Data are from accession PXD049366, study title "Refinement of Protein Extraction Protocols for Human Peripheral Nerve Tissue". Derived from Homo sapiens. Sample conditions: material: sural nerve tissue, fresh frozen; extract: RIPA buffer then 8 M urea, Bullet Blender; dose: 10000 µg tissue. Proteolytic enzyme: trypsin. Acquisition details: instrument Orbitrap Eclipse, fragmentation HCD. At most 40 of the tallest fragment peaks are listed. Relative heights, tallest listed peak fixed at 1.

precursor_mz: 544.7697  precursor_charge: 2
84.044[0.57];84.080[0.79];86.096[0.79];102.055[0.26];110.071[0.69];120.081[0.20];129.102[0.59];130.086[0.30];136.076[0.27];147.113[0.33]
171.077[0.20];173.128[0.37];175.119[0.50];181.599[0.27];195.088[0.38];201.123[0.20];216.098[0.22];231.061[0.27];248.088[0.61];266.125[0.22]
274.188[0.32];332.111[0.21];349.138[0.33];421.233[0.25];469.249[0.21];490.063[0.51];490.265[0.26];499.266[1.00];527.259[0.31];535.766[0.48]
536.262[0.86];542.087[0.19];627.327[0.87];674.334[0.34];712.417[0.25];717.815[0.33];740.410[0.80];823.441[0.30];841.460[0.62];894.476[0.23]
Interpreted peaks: {"y2": 248.088, "y3": 349.138, "b4": 499.266, "b5": 627.327, "b6": 740.410, "b7": 841.460, "b7^2": 421.233, "y2-17": 231.061, "y3-17": 332.111, "b7-18": 823.441, "b8-18^2": 469.249, "a6": 712.417, "prec-18^2": 535.766, "prec-17^2": 536.262, "int TN": 216.098, "Imm-Q-17": 84.044, "Imm-L/I": 86.096}
Putative peptide: RQVDQLTND [98%]
PTMs: none
Formula: C43H73N15O18
Calculated mass: 1087.5258 Da
Explained intensity: 52%
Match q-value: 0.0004
Source protein: Vimentin (VIM, P08670)
Residues: 159-167
Taxon: Homo sapiens
Specificity: one end was not made by the enzyme
Order taken from the database: R1-D4, N8-D9